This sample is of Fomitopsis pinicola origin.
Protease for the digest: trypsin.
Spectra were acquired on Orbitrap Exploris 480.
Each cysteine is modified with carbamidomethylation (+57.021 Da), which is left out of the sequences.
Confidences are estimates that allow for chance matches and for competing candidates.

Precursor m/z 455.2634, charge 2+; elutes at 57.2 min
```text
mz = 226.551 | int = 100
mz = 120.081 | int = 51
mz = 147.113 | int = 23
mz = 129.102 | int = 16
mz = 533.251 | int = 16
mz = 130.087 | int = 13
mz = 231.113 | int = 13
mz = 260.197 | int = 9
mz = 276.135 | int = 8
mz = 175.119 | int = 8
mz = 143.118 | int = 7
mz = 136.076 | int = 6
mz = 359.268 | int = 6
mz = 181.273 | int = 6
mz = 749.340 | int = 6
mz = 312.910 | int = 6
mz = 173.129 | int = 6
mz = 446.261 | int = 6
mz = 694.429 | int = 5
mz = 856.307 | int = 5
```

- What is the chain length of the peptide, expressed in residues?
  Peptide length = 7 residues.

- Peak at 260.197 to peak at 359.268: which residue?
  The match is valine (V): gap 99.071, residue mass 99.068.

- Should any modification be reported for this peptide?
  No.

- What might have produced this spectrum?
  QFFQVLK 95%

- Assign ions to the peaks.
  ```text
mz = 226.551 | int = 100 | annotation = n/a
mz = 120.081 | int = 51 | annotation = immonium F
mz = 147.113 | int = 23 | annotation = y1
mz = 129.102 | int = 16 | annotation = y1-H2O
mz = 533.251 | int = 16 | annotation = b4-H2O
mz = 130.087 | int = 13 | annotation = y1-NH3
mz = 231.113 | int = 13 | annotation = n/a
mz = 260.197 | int = 9 | annotation = y2
mz = 276.135 | int = 8 | annotation = b2
mz = 175.119 | int = 8 | annotation = n/a
mz = 143.118 | int = 7 | annotation = n/a
mz = 136.076 | int = 6 | annotation = n/a
mz = 359.268 | int = 6 | annotation = y3
mz = 181.273 | int = 6 | annotation = n/a
mz = 749.340 | int = 6 | annotation = n/a
mz = 312.910 | int = 6 | annotation = n/a
mz = 173.129 | int = 6 | annotation = n/a
mz = 446.261 | int = 6 | annotation = parent-H2O^2
mz = 694.429 | int = 5 | annotation = n/a
mz = 856.307 | int = 5 | annotation = n/a
```

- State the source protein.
  arginine--tRNA ligase (FOMPIDRAFT_1119011, S8FVF7, Fomitopsis schrenkii), residues 383 to 389.

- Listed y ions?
  y1, y2 and y3.

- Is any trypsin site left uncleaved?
  There are none.

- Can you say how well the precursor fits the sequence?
  The mass error is +0.3 ppm, as the calculated m/z is 455.2633.